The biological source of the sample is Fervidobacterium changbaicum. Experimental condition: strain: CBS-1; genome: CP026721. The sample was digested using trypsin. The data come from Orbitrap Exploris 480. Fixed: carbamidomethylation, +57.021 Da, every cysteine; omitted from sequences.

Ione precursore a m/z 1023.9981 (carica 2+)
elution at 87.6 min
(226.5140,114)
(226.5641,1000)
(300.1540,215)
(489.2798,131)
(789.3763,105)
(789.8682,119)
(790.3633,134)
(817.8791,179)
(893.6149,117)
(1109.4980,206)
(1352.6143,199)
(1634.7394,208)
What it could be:
1. ELGIGPGAGWDNYVESINR, 90%
Calculated mass: 2045.9807 Da
Precursor error: +0.5 ppm
Backbone bonds with an ion: 5 of 18
Taxon: Fervidobacterium changbaicum
Residues the ladder does not order: E1-G3, P6-A8, G9-E15, S16-R19
Marked peaks:
b3+ 300.1540
y4+ 489.2798
y14++ 789.3763
y15++ 817.8791
y11+ 1352.6143
y15+ 1634.7394